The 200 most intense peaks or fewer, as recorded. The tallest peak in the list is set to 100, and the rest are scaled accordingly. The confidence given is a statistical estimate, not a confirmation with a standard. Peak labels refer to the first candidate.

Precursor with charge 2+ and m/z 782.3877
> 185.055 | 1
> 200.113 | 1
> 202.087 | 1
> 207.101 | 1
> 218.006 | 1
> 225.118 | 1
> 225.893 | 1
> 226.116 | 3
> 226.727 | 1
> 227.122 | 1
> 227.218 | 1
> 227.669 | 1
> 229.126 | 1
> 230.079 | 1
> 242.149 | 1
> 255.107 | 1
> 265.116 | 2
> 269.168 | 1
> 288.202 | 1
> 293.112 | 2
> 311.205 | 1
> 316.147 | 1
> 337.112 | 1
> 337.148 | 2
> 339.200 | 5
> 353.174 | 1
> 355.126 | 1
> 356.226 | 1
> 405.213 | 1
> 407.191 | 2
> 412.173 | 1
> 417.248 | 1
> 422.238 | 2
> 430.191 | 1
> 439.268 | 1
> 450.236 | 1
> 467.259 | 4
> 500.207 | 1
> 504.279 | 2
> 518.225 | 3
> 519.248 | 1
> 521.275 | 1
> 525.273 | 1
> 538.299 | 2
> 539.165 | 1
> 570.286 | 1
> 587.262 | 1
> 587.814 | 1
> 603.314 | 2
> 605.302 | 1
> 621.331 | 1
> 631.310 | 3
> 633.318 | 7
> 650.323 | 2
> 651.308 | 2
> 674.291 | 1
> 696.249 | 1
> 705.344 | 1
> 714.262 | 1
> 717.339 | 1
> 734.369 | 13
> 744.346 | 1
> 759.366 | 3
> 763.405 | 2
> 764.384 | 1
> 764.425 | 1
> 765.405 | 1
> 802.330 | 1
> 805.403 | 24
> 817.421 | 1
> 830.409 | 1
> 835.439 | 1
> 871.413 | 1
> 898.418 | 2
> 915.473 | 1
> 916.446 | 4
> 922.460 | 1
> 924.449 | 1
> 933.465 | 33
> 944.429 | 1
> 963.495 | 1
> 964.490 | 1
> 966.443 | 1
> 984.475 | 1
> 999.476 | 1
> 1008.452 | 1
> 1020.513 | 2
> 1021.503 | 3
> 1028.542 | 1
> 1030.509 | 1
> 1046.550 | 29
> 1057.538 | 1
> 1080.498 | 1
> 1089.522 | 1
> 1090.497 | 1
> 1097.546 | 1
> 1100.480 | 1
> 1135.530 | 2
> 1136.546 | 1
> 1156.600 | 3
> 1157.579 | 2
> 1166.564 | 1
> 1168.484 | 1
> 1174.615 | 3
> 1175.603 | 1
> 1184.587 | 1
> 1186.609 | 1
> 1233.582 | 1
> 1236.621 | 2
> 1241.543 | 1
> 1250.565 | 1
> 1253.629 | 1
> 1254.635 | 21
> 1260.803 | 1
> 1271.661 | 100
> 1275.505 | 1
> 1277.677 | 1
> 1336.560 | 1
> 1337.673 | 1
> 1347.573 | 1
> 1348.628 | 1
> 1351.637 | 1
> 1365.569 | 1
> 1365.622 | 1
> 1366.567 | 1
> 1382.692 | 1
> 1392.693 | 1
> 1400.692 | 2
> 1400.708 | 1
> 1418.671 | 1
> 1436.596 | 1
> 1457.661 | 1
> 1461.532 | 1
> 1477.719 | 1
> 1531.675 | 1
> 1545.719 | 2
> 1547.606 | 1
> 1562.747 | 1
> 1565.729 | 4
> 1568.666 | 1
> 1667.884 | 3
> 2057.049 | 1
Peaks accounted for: 288.202 = y2 | 417.248 = y3 | 504.279 = y4 | 633.318 = y5 | 734.369 = y6 | 805.403 = y7 | 933.465 = y8 | 1046.550 = y9 | 1174.615 = y10 | 587.814 = y10^2+ | 1271.661 = y11 | 1400.692 = y12 | 293.112 = b2 | 518.225 = b4 | 631.310 = b5 | 759.366 = b6 | 830.409 = b7 | 717.339 = y6-NH3 | 916.446 = y8-NH3 | 1028.542 = y9-H2O | 1156.600 = y10-H2O | 1157.579 = y10-NH3 | 1254.635 = y11-NH3 | 1382.692 = y12-H2O | 500.207 = b4-H2O | 265.116 = a2 | 603.314 = a5 | 242.149 = int. QI | 339.200 = int. PQI | 430.191 = int. QATE | 467.259 = int. PQIQ | 538.299 = int. PQIQA
Top candidate: YEPQIQATESEIR (confidence 99%)
Chemical formula: C67H106N18O25
Precursor mass error: +2.0 ppm
Intensity explained: 76%
Backbone bonds with an ion: 11 of 12
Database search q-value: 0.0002
Source protein: Glycerol kinase 2 (Gk2, Q9WU65)
Residues: 487-499
Species: Mus musculus

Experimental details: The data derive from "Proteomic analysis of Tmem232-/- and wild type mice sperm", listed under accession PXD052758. Derived from Mus musculus. Conditions of this sample: material: sperm from caudal epididymis; time: 8 weeks old; multiplexed genotypes: Tmem232 knockout and wild type. Protein cleavage by trypsin. Measurements were performed with timsTOF Pro as the instrument. Fragments with a clear isotope pattern were recalculated as singly charged ions.